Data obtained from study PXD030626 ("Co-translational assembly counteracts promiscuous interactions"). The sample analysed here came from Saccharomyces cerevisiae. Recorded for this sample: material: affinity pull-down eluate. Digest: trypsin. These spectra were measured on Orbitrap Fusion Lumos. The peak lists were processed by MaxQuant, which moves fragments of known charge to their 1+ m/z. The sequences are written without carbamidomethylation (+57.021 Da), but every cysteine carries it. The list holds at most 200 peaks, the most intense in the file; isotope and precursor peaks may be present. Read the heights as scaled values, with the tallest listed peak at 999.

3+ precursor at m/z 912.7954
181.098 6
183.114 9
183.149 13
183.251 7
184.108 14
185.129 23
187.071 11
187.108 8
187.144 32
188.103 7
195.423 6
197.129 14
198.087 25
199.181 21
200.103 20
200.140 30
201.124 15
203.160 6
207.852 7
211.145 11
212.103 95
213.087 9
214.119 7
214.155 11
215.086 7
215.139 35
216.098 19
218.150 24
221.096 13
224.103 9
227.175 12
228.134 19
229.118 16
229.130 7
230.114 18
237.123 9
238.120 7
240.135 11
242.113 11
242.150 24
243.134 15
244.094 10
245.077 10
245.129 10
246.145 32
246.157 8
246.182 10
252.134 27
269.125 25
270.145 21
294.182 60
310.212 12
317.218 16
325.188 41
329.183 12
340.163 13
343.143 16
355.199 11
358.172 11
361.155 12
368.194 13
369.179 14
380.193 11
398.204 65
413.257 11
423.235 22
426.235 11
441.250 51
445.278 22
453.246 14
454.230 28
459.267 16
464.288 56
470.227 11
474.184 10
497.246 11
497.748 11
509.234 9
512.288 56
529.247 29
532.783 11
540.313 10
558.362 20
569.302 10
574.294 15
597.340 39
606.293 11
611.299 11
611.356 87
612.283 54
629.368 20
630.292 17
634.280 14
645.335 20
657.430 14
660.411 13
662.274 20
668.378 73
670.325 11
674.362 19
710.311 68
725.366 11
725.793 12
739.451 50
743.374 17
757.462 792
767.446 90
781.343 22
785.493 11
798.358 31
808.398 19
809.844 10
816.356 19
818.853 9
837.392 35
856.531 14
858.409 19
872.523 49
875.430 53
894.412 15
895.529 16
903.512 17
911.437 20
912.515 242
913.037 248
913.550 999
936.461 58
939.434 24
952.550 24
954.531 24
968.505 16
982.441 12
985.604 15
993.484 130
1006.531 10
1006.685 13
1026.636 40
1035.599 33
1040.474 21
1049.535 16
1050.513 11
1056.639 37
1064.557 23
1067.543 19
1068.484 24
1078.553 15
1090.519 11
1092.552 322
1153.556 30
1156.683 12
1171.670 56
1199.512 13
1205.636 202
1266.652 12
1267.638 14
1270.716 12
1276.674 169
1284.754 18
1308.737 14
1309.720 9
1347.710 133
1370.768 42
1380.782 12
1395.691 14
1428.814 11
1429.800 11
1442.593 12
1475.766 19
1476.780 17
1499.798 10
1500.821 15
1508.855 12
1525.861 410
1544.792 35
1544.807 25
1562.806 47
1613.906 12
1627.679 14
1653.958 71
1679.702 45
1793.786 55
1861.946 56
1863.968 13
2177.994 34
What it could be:
1. SVVHPGEMVGVLAAQSIGEPATQMTLN - 0.90
PTMs: none; Formula: C117H194N32O39S2; Calculated monoisotopic mass: 2735.3622 Da; Error: +0.8 ppm; Matched intensity: 23%; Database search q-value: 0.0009; From protein: DNA-directed RNA polymerase II subunit RPB1 (RPO21, P04050); Location: 1056-1082; Organism: Saccharomyces cerevisiae; Observed mass: 2735.364 Da; Peptide ends: one end was not made by the enzyme
Ion assignments:
187.11 b2
228.13 y2-H2O
229.12 y2-NH3
246.15 y2
252.13 internal PAT-H2O
270.15 internal PAT
329.18 y3-H2O
343.14 internal TQM-H2O
358.17 internal AAQS
361.16 internal TQM
398.20 internal PATQ
423.24 b4
497.25 b10^2
497.75 b10^2 M+1
529.25 internal PATQM
606.29 y5
630.29 internal PATQMT
674.36 b14^2
837.39 b8
858.41 y8-NH3
875.43 y8
936.46 b9
993.48 b10
1064.56 a11
1092.55 b11
1205.64 b12
1276.67 b13
1347.71 b14
1475.77 b15
1476.78 b15 M+1
1544.79 b16-H2O
1562.81 b16
1861.95 b19